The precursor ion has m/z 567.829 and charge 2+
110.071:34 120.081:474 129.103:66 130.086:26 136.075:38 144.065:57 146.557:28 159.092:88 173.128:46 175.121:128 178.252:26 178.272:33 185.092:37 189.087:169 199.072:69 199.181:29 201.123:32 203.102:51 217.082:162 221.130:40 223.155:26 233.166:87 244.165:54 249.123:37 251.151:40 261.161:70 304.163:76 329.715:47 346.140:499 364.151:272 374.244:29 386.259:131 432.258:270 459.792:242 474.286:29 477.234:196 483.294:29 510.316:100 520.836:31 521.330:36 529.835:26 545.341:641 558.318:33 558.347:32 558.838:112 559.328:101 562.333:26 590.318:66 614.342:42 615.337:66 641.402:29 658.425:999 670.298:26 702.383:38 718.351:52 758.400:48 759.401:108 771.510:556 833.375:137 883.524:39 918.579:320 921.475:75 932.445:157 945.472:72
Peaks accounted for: 175.121 = y1 +R, 304.163 = y2 +E, 432.258 = y3 +K, 545.341 = y4 +I, 658.425 = y5 +L, 329.715 = y5^2+, 771.510 = y6 +L, 386.259 = y6^2+, 918.579 = y7 +F, 459.792 = y7^2+, 510.316 = y8^2+ +T, 217.082 = b2 +DT, 364.151 = b3 +F, 477.234 = b4 +L, 590.318 = b5 +L, 641.402 = y5-17, 199.072 = b2-18, 346.140 = b3-18, 189.087 = a2, 221.130 = internal TF-28, 233.166 = internal FL-28, 249.123 = internal TF, 261.161 = internal FL, 374.244 = internal FLL, 120.081 = Imm-F
Likeliest peptide: DTFLLIKER (0.99)
Mods: none; Formula: C52H87N13O15; Theoretical neutral mass: 1133.6445 Da; Protein match: Leukocyte immunoglobulin-like receptor subfamily B member 4 (LILRB4, Q8NHJ6); Location: 151-159; Order taken from the database: none

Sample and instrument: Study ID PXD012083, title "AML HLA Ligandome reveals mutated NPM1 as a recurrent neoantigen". The material is from Homo sapiens. Protease digestion: not performed. Method used for fragmentation: HCD.